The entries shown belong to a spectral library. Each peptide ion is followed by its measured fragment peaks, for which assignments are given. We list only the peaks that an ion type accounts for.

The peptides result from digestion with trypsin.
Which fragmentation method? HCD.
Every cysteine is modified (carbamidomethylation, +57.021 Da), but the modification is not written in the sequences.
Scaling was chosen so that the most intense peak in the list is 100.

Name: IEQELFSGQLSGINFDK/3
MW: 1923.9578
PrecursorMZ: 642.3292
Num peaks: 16
147.113 27 y1+
215.140 39 a2+
243.134 28 b2+
258.145 13 int LSG
262.140 24 y2+
273.121 13 int SGQ
371.192 28 b3+
409.210 20 y3+
500.235 25 b4+
523.255 43 y4+
613.319 18 b5+
636.330 17 y5+
693.359 55 y6+
762.370 16 y7-H2O+
780.390 100 y7+
893.471 30 y8+
Conf.: near certain, 99%

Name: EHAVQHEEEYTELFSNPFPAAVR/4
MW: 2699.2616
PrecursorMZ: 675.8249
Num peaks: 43
202.083 3 int SN
213.088 3 int TE-H2O
217.134 15 int PF-CO
231.098 4 int TE
240.135 6 int PAA
245.129 7 int PF
249.098 9 b2-H2O+
257.161 9 y5++
267.109 12 b2+
320.136 3 b3-H2O+
338.147 6 b3+
339.203 4 int PAAV
344.183 3 int TEL
345.224 3 y3+
379.223 7 y7++
416.263 6 y4+
437.215 3 b4+
480.713 3 b8++
496.289 6 y5-NH3+
513.315 100 y5+
536.229 8 b9-H2O++
545.234 13 b9++
547.259 3 b5-H2O+
565.273 4 b5+
617.760 5 b10-H2O++
626.766 10 b10++
660.384 13 y6+
668.284 27 b11-H2O++
732.806 31 b12-H2O++
741.811 33 b12++
757.437 58 y7+
789.348 4 b13-H2O++
798.353 12 b13++
871.480 7 y8+
958.517 6 y9+
960.426 3 b8+
1059.509 3 y18-H2O++
1071.451 5 b9-H2O+
1089.461 7 b9+
1234.522 3 b10-H2O+
1252.525 5 b10+
1335.560 3 b11-H2O+
1482.621 6 b12+
Conf.: near certain, 99%

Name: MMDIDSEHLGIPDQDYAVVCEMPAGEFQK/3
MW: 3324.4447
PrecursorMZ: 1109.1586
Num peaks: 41
235.091 7 a2+
258.146 5 y2-NH3+
260.107 5 int VC
263.089 4 b2+
275.172 5 y2+
276.134 6 int FQ
290.081 12 int CE
341.146 13 int PDQ
350.136 5 int DYA
355.162 13 int PAGE
378.116 16 b3+
389.149 7 int VCE
421.121 9 int CEM
422.241 14 y3+
456.173 51 int PDQD
502.229 9 int PAGEF
551.283 5 y4+
608.306 18 y5+
619.236 12 int PDQDY
639.279 5 y11-H2O++
679.338 6 y6+
690.273 16 int PDQDYA
759.378 8 y7-NH3+
776.395 100 y7+
907.436 31 y8+
959.357 9 b8+
966.411 7 b17++
1036.475 19 y9+
1072.442 11 b9+
1129.470 22 b10+
1179.485 5 y10-NH3+
1196.510 43 y10+
1214.558 11 a11+
1242.552 58 b11+
1295.579 43 y11+
1394.645 15 y12+
1465.673 10 y13+
1697.730 7 b15+
1931.817 7 b17+
2030.867 5 b18+
2031.876 8 b18+ 13C
Conf.: near certain, 99%